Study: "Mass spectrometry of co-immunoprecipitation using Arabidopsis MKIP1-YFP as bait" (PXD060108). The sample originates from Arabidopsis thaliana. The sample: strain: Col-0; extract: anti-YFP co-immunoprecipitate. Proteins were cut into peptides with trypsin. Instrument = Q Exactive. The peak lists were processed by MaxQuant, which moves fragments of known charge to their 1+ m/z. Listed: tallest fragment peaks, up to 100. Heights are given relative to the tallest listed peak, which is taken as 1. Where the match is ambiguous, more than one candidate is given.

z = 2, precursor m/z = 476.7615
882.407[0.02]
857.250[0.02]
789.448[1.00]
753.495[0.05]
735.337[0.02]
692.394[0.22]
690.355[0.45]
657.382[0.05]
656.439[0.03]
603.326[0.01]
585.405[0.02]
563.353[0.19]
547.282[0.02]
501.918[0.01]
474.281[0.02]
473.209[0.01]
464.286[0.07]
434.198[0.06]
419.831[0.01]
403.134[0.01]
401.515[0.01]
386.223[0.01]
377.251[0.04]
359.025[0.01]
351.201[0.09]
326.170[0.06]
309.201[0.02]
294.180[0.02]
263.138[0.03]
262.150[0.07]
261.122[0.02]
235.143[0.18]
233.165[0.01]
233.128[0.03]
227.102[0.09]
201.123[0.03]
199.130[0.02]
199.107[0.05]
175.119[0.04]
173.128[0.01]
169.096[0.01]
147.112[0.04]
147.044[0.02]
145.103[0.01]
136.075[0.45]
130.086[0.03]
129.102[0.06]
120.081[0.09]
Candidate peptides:
* YPEVLGFK (0.99)
PTMs: none; Theoretical neutral mass: 951.5066 Da; Cleavages seen: 7 of 7
Explained peaks: 147.112 y(1) +K | 294.180 y(2) +F | 351.201 y(3) +G | 464.286 y(4) +L | 563.353 y(5) +V | 692.394 y(6) +E | 789.448 y(7) +P | 261.122 b(2) +YP | 129.102 y(1)-H2O | 130.086 y(1)-NH3 | 386.223 y(7)-H2O++ | 233.128 a(2) | 199.107 int. PE-CO | 227.102 int. PE | 326.170 int. PEV | 120.081 immonium F | 136.075 immonium Y